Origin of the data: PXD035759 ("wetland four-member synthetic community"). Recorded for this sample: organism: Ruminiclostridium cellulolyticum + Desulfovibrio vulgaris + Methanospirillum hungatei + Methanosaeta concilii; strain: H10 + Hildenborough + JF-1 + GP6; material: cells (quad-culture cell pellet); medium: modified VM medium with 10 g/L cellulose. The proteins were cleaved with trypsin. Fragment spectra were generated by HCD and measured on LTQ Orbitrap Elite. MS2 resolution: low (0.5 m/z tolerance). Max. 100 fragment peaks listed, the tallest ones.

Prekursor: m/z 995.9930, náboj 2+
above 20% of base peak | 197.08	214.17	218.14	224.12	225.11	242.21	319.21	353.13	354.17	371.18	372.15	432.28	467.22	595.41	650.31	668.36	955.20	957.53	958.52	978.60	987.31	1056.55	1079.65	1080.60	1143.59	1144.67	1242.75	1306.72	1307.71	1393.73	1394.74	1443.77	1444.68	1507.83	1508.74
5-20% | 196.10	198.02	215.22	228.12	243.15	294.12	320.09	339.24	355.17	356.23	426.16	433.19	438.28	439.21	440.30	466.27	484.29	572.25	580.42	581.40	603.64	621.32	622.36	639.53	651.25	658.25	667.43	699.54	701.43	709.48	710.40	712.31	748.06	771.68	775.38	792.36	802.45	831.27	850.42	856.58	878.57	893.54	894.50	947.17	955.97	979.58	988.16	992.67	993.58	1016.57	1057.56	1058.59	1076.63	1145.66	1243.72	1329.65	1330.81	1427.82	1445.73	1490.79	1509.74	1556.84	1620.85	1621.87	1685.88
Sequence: QLEINSYSVTM(ox)NYLTAK (99%)
Formula: C87H139N21O30S; Monoisotopic mass: 1989.9717 Da; Precursor error: -0.1 ppm; Matched intensity: 59%; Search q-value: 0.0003; From protein: Uncharacterized protein (Ccel_1698, B8I2Q6); Species: Ruminiclostridium cellulolyticum
Ions assigned: 214.17 a2 | 218.14 y2 | 224.12 b2-H2O | 225.11 b2-NH3 | 242.21 b2 | 319.21 y3 | 353.13 b3-H2O | 354.17 b3-NH3 | 355.17 b3-NH3 isotope | 371.18 b3 | 372.15 b3 isotope | 432.28 y4 | 433.19 y4 isotope | 466.27 b4-H2O | 467.22 b4-NH3 | 484.29 b4 | 580.42 b5-H2O | 581.40 b5-NH3 | 595.41 y5 | 667.43 b6-H2O | 668.36 b6-NH3 | 709.48 y6 | 710.40 y6 isotope | 856.58 y7 | 957.53 y8 | 958.52 y8 isotope | 987.31 parent-H2O++ | 1016.57 b9-H2O | 1056.55 y9 | 1057.56 y9 isotope | 1143.59 y10 | 1144.67 y10 isotope | 1306.72 y11 | 1307.71 y11 isotope | 1393.73 y12 | 1394.74 y12 isotope | 1507.83 y13 | 1508.74 y13 isotope | 1620.85 y14 | 1621.87 y14 isotope